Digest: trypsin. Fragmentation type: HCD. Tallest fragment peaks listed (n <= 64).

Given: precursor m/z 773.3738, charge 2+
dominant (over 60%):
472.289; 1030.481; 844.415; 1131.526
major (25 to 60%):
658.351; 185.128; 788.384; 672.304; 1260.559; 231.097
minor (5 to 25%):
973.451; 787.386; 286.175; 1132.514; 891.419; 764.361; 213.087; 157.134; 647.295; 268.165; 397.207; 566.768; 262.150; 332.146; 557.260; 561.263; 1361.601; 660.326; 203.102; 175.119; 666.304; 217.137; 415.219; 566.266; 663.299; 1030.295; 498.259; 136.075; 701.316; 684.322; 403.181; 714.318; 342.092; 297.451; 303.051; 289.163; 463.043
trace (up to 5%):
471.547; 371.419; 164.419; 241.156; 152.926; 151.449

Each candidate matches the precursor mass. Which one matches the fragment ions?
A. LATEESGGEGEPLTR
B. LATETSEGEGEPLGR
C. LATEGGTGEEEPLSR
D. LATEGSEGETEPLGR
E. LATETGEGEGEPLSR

The answer is E, LATETGEGEGEPLSR.

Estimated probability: 0.99
What each peak is: 472.289 y4 | 1030.481 y10 | 844.415 y8 | 1131.526 y11 | 658.351 y6 | 185.128 b2 | 672.304 y13-H2O++ | 1260.559 y12 | 231.097 int. TE | 973.451 y9 | 787.386 y7 | 286.175 b3 | 764.361 p-H2O++ | 213.087 int. TE-H2O | 157.134 a2 | 268.165 b3-H2O | 397.207 b4-H2O | 262.150 y2 | 332.146 int. TET | 557.260 y11-H2O++ | 1361.601 y13 | 203.102 int. TE-CO | 175.119 y1 | 415.219 b4 | 566.266 y11++ | 498.259 b5-H2O | 684.322 b7-H2O | 403.181 int. ATET